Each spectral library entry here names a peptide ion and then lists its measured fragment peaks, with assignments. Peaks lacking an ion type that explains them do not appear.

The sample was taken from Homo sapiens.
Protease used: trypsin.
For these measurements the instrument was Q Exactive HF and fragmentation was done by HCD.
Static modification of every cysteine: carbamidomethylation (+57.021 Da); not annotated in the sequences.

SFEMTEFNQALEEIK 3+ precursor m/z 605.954
120.081 100 imm. F
129.102 39 y1-H2O+
130.086 20 y1-NH3+
147.113 44 y1+
207.113 63 a2+
235.107 19 b2+
260.197 22 y2+
364.150 12 b3+
631.368 18 y5+
702.401 15 y6+
830.469 12 y7+
Confidence: secure

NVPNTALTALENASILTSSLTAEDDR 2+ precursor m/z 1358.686
175.119 38 y1+
186.123 45 a2+
212.102 46 int PN
214.119 14 b2+
290.146 63 y2+
295.139 28 int PNT-H2O
313.150 74 int PNT
384.188 69 int PNTA
405.173 19 y3+
497.271 49 int PNTAL
534.216 17 y4+
597.297 9 b6+
598.318 18 int PNTALT
605.252 30 y5+
706.300 50 y6+
710.382 15 b7+
811.431 12 b8+
819.387 15 y7+
864.459 14 b9-H2O+
882.464 11 b9+
906.418 26 y8+
993.447 45 y9+
995.556 10 b10+
1094.494 82 y10+
1207.578 100 y11+
1243.621 30 y24-NH3++
1252.133 14 y24++
1309.670 15 b13+
1320.663 38 y12+
1407.694 75 y13+
1478.732 43 y14+
1592.776 65 y15+
1703.810 10 y16-H2O+
1721.814 90 y16+
1834.899 75 y17+
1887.936 10 y18-H2O+
1905.928 68 y18+
2006.989 65 y19+
2120.084 32 y20+
2191.094 14 y21+
Confidence: secure